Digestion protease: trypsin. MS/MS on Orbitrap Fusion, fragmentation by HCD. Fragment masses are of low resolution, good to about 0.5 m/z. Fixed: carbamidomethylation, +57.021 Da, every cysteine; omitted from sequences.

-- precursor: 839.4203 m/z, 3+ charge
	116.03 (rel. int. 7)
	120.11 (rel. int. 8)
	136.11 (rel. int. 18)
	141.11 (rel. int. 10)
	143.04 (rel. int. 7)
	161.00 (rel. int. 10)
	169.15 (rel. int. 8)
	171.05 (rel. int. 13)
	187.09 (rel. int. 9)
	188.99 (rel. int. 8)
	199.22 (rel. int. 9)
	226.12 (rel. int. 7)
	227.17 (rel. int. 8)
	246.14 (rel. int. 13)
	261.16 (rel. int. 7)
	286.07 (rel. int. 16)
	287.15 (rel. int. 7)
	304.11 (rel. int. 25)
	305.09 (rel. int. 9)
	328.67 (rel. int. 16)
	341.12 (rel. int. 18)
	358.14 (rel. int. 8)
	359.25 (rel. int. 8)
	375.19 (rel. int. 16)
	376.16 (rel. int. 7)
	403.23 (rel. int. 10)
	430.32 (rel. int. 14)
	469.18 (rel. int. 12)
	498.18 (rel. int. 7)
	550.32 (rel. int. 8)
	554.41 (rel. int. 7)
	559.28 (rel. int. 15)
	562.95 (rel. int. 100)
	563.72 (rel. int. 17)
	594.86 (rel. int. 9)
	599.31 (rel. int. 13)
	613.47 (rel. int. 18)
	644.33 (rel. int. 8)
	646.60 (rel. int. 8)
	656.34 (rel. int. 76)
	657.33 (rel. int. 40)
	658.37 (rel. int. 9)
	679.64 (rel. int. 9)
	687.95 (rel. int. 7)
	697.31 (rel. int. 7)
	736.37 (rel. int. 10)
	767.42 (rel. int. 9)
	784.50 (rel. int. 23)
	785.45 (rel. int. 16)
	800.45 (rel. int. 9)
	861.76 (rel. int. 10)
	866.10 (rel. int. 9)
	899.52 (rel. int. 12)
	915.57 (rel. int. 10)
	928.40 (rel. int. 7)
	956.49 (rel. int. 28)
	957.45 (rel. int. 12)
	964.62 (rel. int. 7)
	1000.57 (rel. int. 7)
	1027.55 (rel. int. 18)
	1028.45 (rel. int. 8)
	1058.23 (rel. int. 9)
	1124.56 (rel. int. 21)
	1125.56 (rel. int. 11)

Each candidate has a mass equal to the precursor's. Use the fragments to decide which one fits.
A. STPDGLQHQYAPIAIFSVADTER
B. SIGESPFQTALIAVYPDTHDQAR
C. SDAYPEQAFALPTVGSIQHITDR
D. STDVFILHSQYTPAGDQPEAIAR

Candidate D: STDVFILHSQYTPAGDQPEAIAR. How many b and y ions match? 7 for A, 3 for B, 3 for C and 20 for D.

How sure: 99%
Annotated peaks:
- imm. F, 120.11
- imm. Y, 136.11
- a2, 161.00
- b2-H2O, 171.05
- b2, 188.99
- y2, 246.14
- b3-H2O, 286.07
- b3, 304.11
- y6(2+), 328.67
- a4, 375.19
- b4, 403.23
- y4, 430.32
- b5, 550.32
- y5, 559.28
- y11(2+), 562.95
- y12(2+), 613.47
- b11(2+), 646.60
- y6, 656.34
- y6 isotope, 657.33
- b12-H2O(2+), 687.95
- b12(2+), 697.31
- b13-H2O(2+), 736.37
- y7-NH3, 767.42
- y7, 784.50
- b15-H2O(2+), 800.45
- y8, 899.52
- y9, 956.49
- y9 isotope, 957.45
- b9, 1000.57
- y10, 1027.55
- y10 isotope, 1028.45
- y11, 1124.56
- y11 isotope, 1125.56